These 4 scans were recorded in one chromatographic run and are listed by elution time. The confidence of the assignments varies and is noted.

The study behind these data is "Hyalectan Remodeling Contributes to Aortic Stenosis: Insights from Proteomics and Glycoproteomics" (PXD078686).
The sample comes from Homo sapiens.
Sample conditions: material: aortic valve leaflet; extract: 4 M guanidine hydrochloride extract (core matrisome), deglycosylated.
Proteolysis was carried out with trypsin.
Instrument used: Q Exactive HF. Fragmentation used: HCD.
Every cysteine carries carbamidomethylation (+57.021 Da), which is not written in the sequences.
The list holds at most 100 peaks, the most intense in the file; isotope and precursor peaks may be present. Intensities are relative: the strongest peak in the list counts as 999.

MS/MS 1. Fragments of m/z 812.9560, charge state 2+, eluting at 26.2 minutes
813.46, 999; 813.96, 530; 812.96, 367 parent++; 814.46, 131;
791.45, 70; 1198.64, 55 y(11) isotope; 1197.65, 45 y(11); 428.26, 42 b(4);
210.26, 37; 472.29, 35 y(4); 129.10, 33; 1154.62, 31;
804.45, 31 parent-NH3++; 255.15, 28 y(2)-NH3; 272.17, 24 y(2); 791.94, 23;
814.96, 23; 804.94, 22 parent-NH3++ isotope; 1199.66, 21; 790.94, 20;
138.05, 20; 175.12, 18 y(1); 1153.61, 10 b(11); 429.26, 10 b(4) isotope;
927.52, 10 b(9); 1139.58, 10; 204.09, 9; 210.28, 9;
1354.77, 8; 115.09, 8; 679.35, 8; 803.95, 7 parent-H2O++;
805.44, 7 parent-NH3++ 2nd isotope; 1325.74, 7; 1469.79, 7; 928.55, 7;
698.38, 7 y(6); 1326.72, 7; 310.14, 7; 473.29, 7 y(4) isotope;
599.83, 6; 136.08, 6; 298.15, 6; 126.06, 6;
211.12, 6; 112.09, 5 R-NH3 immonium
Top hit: ISARPTTVTPETVPR
Match confidence: 0.90
Modifications: none; Calculated monoisotopic mass: 1623.8944 Da

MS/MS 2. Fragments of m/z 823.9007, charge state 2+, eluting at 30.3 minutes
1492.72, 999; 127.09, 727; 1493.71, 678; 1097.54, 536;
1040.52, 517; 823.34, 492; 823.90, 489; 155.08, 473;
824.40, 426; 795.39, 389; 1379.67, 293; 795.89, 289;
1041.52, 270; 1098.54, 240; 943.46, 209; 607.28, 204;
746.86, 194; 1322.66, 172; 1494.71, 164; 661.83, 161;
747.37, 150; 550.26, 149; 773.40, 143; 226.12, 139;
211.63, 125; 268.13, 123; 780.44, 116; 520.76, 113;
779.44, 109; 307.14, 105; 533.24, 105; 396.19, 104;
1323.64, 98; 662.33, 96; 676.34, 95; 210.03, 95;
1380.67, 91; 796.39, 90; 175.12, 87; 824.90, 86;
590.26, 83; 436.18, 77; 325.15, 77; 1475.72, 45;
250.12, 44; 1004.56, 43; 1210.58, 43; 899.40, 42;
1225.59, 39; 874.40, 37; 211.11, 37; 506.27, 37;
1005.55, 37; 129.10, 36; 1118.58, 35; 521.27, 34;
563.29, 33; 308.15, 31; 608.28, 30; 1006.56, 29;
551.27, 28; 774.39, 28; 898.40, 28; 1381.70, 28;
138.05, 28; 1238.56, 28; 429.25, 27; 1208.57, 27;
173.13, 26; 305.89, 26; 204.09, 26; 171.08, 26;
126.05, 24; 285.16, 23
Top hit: no peptide assigned

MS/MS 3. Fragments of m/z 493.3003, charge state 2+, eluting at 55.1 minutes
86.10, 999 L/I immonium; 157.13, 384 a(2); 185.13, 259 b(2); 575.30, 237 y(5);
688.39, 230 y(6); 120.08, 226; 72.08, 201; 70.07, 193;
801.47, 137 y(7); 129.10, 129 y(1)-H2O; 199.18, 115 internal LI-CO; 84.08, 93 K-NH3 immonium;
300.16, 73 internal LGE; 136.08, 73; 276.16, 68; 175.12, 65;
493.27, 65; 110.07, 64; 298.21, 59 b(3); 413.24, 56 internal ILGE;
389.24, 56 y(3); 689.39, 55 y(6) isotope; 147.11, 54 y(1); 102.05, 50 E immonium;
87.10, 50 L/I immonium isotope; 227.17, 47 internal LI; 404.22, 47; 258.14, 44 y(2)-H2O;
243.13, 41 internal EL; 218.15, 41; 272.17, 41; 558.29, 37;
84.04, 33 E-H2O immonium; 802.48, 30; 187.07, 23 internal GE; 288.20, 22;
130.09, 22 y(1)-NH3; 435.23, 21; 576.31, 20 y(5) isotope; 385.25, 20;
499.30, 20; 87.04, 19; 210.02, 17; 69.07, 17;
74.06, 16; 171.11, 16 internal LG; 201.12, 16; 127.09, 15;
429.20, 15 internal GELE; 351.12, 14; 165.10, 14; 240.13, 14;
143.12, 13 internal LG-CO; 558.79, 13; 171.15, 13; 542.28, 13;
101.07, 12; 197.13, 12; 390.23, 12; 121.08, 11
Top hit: ALILGELEK
Match confidence: 0.99
Modifications: none; Calculated monoisotopic mass: 984.5855 Da

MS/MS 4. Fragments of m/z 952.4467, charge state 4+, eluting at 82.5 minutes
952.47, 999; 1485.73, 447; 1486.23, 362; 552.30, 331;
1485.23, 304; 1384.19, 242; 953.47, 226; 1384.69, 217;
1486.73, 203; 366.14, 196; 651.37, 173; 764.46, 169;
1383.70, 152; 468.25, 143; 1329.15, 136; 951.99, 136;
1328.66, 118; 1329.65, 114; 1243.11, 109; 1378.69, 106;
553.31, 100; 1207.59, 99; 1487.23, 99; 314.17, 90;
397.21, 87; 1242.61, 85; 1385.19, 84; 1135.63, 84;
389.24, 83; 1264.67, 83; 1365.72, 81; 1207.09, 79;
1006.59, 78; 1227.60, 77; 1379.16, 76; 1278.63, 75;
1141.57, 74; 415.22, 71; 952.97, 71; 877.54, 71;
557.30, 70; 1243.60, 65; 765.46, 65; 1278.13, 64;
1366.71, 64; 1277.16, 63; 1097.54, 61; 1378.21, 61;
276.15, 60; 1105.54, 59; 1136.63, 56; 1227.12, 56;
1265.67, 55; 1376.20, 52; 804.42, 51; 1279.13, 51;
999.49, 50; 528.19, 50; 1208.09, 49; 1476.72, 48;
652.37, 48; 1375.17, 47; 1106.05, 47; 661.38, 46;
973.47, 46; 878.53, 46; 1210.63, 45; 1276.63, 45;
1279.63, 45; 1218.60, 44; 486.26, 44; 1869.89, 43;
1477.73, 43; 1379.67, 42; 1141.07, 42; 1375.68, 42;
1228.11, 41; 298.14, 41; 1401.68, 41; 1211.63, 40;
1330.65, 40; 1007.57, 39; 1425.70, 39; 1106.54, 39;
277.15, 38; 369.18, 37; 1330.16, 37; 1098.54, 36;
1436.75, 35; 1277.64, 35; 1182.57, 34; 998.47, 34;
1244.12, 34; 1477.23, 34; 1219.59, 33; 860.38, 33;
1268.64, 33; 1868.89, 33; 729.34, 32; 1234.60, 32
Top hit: none found